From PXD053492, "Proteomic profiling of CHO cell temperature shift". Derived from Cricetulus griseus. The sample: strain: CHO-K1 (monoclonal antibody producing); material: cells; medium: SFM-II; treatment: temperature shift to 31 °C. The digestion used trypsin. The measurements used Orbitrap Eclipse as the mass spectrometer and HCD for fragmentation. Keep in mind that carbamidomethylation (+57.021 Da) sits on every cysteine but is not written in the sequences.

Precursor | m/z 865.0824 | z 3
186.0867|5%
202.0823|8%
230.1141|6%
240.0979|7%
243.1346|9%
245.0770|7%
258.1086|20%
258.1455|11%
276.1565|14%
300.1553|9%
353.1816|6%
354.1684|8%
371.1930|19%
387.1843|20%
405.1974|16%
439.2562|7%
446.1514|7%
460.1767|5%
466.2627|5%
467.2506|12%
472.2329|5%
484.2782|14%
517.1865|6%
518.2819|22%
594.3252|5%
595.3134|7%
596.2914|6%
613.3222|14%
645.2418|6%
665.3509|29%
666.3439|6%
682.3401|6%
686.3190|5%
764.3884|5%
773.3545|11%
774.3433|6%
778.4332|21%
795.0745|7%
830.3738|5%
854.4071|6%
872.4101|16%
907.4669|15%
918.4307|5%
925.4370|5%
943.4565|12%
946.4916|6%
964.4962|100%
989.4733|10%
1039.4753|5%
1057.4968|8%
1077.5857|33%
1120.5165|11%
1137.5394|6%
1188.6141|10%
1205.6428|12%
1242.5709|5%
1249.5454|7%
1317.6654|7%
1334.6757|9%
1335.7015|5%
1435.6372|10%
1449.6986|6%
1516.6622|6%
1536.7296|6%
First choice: QELIECVANSDEQLGELFLEEK - 99%
Theoretical neutral mass: 2592.2265 Da
Mass error: -0.4 ppm
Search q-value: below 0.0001
Fragment assignments: 964.50 y8; 1077.59 y9; 665.35 y5; 518.28 y4; 778.43 y6; 387.18 y3-H2O; 258.11 b2; 371.19 b3; 872.41 b7; 405.20 y3; 907.47 y7; 276.16 y2; 613.32 b5; 484.28 b4; 1205.64 y10; 943.46 b8; 467.25 b4-NH3; 773.35 b6; 258.15 y2-H2O; 1188.61 y10-NH3; 243.13 int(EL); 300.16 int(LGE); 1334.68 y11; 1057.50 b9; 354.17 b3-NH3; 202.08 int(NS); 595.31 b5-H2O; 240.10 b2-H2O; 245.08 int(DE); 446.15 int(NSDE); 1317.67 y11-NH3; 230.11 a2; 353.18 b3-H2O; 596.29 b5-NH3; 1449.70 y12; 1536.73 y13; 946.49 y8-H2O; 1516.66 b13; 854.41 b7-H2O; 594.33 y10-H2O++; 1039.48 b9-H2O; 466.26 b4-H2O; 925.44 b8-H2O; 186.09 int(AN)